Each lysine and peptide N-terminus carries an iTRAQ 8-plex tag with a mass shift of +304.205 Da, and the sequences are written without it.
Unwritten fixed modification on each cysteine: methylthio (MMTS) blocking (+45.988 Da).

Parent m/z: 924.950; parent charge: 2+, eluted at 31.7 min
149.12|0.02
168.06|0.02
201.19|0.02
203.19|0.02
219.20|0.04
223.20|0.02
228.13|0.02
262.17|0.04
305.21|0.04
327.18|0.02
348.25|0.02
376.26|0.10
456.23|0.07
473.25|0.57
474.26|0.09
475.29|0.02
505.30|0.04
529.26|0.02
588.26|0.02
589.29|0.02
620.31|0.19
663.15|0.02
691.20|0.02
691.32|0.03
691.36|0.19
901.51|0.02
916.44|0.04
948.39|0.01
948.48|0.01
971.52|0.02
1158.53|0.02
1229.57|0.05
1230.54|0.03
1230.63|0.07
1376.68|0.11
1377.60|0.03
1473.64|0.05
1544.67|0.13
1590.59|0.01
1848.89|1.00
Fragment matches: precursor at 1848.89; y4 at 473.25; b3 at 620.31; b4 at 691.36; b11 at 1376.68; b1 at 376.26; y4-NH3 at 456.23; y12 at 1229.57; y14 at 1473.64; precursor-NH3(2+) at 916.44; b2 at 505.30; a1 at 348.25; y11 at 1158.53; y9 at 948.39
Interpretation: AEDAPLSSGEDPNSR
Conf.: good, 90%
PTMs: only the fixed ones; Intensity explained: 74%; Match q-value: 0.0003; Species: Homo sapiens; Residues whose order the peaks leave open: P5-L6, S7-D11, P12-R15

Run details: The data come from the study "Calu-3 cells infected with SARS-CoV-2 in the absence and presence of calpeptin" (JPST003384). The biological material was derived from Homo sapiens. Recorded for this sample: strain: Calu-3; material: cells. Digestion enzyme: trypsin. MS used: TripleTOF 5600.